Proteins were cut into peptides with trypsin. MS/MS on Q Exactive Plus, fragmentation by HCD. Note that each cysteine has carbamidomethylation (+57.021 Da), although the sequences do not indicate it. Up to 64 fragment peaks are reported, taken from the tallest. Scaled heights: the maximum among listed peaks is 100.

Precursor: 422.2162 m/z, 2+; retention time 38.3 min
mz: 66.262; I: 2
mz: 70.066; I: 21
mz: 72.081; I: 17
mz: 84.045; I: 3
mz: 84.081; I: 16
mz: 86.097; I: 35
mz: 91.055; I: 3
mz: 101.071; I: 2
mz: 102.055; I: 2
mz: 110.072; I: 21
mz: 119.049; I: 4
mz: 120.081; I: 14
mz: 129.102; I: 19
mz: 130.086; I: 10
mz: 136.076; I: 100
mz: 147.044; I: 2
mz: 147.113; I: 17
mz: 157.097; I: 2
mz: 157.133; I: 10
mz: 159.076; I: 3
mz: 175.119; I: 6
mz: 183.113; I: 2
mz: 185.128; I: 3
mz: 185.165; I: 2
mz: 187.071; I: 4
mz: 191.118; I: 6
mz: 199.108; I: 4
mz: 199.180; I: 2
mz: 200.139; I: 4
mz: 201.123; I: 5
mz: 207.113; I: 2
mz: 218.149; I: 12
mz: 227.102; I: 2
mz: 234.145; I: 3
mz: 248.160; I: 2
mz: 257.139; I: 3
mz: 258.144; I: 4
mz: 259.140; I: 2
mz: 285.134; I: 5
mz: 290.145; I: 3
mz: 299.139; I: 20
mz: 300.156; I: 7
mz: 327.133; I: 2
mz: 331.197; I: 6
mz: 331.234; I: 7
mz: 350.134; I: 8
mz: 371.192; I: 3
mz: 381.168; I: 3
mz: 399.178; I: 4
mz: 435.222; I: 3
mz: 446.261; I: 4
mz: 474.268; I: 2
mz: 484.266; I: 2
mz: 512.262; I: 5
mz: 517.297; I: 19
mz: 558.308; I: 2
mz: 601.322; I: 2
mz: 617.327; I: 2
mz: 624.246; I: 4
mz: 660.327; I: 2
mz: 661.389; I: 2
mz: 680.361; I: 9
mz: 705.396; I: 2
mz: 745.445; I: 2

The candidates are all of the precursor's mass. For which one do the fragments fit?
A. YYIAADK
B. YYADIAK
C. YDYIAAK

YYADIAK, choice B. For the b and y ions, the match counts are 4 for A, 7 for B and 3 for C.

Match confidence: 0.99
Matched peaks: y1 (147.113); y2 (218.149); y3 (331.234); y4 (446.261); y5 (517.297); y6 (680.361); b2 (327.133); y1-H2O (129.102); y1-NH3 (130.086); y2-H2O (200.139); y2-NH3 (201.123); a2 (299.139); IA-CO internal (157.133); AD-CO internal (159.076); IA internal (185.128); AD internal (187.071); ADI internal (300.156); YAD internal (350.134); ADIA internal (371.192); immonium K-NH3 (84.081); immonium L/I (86.097); immonium Y (136.076)
Likely co-fragmented peptide: HFNLPSK (2+), giving y2 (234.145); b2 (285.134); y3 (331.197); b3 (399.178); b4 (512.262); y6 (705.396)